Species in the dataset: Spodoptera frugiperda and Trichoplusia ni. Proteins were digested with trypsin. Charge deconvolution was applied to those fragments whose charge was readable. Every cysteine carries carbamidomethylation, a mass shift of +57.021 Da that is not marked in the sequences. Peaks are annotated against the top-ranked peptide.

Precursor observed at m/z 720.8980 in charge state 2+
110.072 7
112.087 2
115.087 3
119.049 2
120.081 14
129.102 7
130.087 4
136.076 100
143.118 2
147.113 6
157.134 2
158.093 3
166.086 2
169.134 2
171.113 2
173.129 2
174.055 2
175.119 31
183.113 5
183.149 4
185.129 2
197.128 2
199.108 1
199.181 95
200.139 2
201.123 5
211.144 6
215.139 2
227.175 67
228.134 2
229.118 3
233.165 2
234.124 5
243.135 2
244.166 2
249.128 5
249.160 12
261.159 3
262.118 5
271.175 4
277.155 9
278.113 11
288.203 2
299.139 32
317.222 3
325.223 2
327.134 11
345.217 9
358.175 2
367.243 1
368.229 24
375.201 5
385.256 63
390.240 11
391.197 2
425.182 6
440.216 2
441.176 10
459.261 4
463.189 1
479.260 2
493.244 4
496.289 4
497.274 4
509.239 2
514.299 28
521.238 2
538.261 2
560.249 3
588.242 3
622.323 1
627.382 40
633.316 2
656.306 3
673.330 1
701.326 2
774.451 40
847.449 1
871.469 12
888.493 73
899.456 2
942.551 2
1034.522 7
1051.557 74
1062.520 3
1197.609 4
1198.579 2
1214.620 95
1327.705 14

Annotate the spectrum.
| m/z | ion |
|---|---|
| 112.09 | R-17 immonium |
| 120.08 | F immonium |
| 136.08 | Y immonium |
| 158.09 | y1-17 |
| 175.12 | y1 |
| 183.15 | int. PL-28 |
| 199.18 | a2 |
| 211.14 | int. PL |
| 215.14 | int. IE-28 |
| 227.18 | b2 |
| 233.17 | int. FI-28 |
| 234.12 | int. NF-28 |
| 243.14 | int. IE |
| 249.16 | int. LY-28 |
| 261.16 | int. FI |
| 262.12 | int. NF |
| 271.18 | y2-17 |
| 277.16 | int. LY |
| 278.11 | int. YN |
| 288.20 | y2 |
| 299.14 | int. YY-28 |
| 327.13 | int. YY |
| 367.24 | y3-18 |
| 368.23 | y3-17 |
| 375.20 | int. NFI |
| 385.26 | y3 |
| 390.24 | b3 |
| 425.18 | int. YNF |
| 440.22 | int. LYY |
| 441.18 | int. YYN |
| 496.29 | y4-18 |
| 497.27 | y4-17 |
| 514.30 | y4 |
| 588.24 | int. YYNF |
| 627.38 | y5 |
| 774.45 | y6 |
| 871.47 | y7-17 |
| 888.49 | y7 |
| 1034.52 | y8-17 |
| 1051.56 | y8 |
| 1214.62 | y9 |
| 1327.71 | y10 |

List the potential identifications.
ILYYNFIEPLR (confidence 0.99)

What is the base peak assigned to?
The peak at m/z 136.076 is assigned to Y immonium, which represents the immonium ion of tyrosine.